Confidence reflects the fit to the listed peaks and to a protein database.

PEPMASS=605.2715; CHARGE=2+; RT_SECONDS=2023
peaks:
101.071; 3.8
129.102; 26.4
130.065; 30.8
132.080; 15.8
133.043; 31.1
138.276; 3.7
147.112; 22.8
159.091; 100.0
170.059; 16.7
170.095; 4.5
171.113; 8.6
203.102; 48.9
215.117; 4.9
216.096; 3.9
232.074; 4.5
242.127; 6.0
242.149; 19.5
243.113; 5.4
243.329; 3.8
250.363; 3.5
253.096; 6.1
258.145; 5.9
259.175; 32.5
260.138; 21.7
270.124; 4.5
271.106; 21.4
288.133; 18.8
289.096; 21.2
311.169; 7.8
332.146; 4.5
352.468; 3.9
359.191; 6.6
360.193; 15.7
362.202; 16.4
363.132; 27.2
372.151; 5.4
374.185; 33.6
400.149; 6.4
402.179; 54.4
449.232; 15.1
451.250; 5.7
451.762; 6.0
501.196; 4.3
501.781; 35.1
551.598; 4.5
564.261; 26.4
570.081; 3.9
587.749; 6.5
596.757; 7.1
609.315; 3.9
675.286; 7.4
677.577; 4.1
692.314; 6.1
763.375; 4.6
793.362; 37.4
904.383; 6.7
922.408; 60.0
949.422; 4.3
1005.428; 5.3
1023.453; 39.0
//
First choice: WTETQDSSQK
ID confidence: near certain
Modified residues: none; Chemical formula: C50H76N14O21; Error: -2.1 ppm; Explained intensity: 44%; Protein's organism: Homo sapiens; Measured neutral mass: 1208.528 Da
Peaks accounted for: {"imm(Q)": 101.071, "y(1)-H2O+": 129.102, "y(1)+": 147.112, "imm(W)": 159.091, "int. SQ": 216.096, "y(2)-NH3+": 258.145, "a(2)+": 260.138, "b(2)-H2O+": 270.124, "b(2)+": 288.133, "int. TET": 332.146, "y(3)+": 362.202, "y(4)+": 449.232, "y(5)+": 564.261, "parent-NH3++": 596.757, "y(6)-NH3+": 675.286, "y(6)+": 692.314, "y(7)+": 793.362, "y(8)+": 922.408, "y(9)+": 1023.453}

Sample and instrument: Species of origin: Homo sapiens. Protein cleavage by trypsin. Fragmentation: HCD.